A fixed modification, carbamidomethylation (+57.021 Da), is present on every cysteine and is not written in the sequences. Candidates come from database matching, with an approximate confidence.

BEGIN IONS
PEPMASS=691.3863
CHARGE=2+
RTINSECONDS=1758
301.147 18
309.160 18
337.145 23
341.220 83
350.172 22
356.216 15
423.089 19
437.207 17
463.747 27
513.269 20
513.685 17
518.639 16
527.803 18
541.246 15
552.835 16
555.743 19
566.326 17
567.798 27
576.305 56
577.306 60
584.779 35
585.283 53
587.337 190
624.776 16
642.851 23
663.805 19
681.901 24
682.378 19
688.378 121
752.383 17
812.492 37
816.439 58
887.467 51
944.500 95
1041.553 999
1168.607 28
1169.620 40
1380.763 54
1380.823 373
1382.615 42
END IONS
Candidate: VLQPGAQTPMLAR [0.99]
Mods: none; Calculated monoisotopic mass: 1380.7548 Da; Observed mass: 1380.758 Da
Peak assignments:
341.220: b3
463.747: y9-H2O 2+
566.326: b6
576.305: y11-H2O 2+
587.337: y5
682.378: precursor-H2O 2+
688.378: y6
816.439: y7
887.467: y8
944.500: y9
1041.553: y10
1169.620: y11

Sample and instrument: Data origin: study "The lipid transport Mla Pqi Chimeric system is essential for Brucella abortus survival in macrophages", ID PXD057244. Sample: Brucella abortus. The sample: material: cell lysate; extract: Strep-tag affinity pull-down of MpcA (MagStrep XT beads). Digestion: trypsin. The instrument in this experiment was timsTOF Pro.